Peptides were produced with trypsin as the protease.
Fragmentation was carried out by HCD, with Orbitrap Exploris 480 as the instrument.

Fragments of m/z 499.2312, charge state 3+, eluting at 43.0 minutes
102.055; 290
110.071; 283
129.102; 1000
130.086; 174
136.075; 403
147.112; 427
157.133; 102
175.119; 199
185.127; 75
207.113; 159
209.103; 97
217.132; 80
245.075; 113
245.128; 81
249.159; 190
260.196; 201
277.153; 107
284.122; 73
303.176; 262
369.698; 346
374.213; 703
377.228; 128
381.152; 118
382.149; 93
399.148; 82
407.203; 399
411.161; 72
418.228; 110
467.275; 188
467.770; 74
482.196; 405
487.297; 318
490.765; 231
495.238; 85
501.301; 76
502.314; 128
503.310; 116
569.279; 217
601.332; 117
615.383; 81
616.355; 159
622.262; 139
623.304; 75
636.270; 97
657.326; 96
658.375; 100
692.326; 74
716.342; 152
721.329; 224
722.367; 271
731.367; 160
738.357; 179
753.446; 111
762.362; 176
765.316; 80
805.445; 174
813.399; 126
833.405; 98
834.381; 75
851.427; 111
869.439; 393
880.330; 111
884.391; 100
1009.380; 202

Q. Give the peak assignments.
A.
y1+	175.119
y3+	303.176
y4+	374.213
y5+	487.297
y7+	731.367
b2+	209.103
b4+	411.161
b5+	482.196
b7+	636.270
b8+	765.316
b9+	880.330
b10+	1009.380
DAP internal	284.122
PGED internal	399.148
Imm-E	102.055
Imm-H	110.071

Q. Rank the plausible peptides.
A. AHSDAPGEDEIAGAR - confident
Likely interfering peptide: KFVM[Oxidation]SELK, 2+, precursor 499.27. Ions: y1+ 147.112, y2+ 260.196, y5+ 623.304, y6+ 722.367, b7+ 851.427, y7+ 869.439